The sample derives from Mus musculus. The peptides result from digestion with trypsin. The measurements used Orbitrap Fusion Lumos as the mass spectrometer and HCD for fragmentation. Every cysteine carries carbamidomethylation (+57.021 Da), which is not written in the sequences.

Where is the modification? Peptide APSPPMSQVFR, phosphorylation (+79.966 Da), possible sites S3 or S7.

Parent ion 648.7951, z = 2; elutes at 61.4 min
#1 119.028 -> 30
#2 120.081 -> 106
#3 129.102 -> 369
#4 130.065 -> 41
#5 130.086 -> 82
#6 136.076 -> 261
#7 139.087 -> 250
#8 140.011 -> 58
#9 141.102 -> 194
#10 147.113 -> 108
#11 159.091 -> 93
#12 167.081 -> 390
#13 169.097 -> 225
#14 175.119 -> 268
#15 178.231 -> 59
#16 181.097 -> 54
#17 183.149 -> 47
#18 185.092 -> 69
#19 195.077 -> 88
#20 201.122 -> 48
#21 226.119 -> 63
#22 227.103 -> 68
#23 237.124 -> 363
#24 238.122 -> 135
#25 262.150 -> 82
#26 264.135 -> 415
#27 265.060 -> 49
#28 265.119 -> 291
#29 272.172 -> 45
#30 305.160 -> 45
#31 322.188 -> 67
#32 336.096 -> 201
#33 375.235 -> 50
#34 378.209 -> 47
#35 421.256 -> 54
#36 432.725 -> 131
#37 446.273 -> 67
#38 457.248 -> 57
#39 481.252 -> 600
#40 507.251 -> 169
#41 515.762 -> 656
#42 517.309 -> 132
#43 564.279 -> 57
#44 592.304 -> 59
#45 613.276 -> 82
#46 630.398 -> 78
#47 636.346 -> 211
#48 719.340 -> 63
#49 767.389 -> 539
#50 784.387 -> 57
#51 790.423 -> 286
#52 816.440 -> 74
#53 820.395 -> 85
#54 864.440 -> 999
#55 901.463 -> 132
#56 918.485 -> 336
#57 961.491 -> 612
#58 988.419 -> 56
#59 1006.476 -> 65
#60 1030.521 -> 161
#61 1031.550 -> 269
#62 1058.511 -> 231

The modification is placed on S3, which gives APS[Phospho]PPMSQVFR. Agreement with y8²⁺ at 481.252, y7 at 864.440 and y8 at 961.491 is found for S3 but not for S7.

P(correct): 99%
Assigned peaks: 120.081 -> immonium F | 141.102 -> a2 | 169.097 -> b2 | 175.119 -> y1 | 238.122 -> b3-H3PO4 | 265.060 -> int(PS[Phospho]) | 305.160 -> y2-NH3 | 322.188 -> y2 | 336.096 -> b3 | 421.256 -> y3 | 432.725 -> y7²⁺ | 481.252 -> y8²⁺ | 515.762 -> y9-H3PO4²⁺ | 613.276 -> y10²⁺ | 636.346 -> y5 | 767.389 -> y6 | 864.440 -> y7 | 961.491 -> y8 | 1030.521 -> y9-H3PO4
Likely co-fragmented peptide: TYIQCIAAISR, 2+, precursor 648.34. Ions: 262.150 -> y2 | 265.119 -> b2 | 375.235 -> y3 | 446.273 -> y4 | 517.309 -> y5 | 630.398 -> y6 | 790.423 -> y7 | 918.485 -> y8